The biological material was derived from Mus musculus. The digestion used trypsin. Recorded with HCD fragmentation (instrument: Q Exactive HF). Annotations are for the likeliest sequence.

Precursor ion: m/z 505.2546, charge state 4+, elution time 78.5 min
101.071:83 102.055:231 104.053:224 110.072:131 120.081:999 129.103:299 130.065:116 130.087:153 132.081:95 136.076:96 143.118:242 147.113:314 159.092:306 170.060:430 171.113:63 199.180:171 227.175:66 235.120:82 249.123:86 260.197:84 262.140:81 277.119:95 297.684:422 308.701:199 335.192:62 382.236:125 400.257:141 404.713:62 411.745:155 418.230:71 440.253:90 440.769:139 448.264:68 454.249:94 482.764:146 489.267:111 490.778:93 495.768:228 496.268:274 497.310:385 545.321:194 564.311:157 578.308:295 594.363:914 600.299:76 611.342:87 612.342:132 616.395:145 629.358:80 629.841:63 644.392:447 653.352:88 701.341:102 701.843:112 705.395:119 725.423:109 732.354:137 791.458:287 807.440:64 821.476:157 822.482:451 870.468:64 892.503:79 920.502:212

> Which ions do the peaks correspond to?
147.113 [y1], 262.140 [y2], 418.230 [y4], 489.267 [y5], 732.354 [y7], 404.713 [b7(2+)], 454.249 [b8(2+)], 578.308 [b10(2+)], 701.341 [b12(2+)], 129.103 [y1-H2O], 130.087 [y1-NH3], 600.299 [y6-NH3], 495.768 [b9-H2O(2+)], 101.071 [imm(Q)], 104.053 [imm(M)], 120.081 [imm(F)], 496.268 [b9-H2O(2+)+i], 701.843 [b12(2+)+i]

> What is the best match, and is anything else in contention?
RSRGFGFVTFMDQAGVDK
Confidence in the match: 0.99
Probable second peptide in the scan: AGRIFVFEPPPGVK, 3+, precursor 505.29. Ions: 400.257 [y4], 497.310 [y5], 545.321 [b5], 594.363 [y6], 644.392 [b6], 791.458 [b7], 870.468 [y8], 920.502 [b8]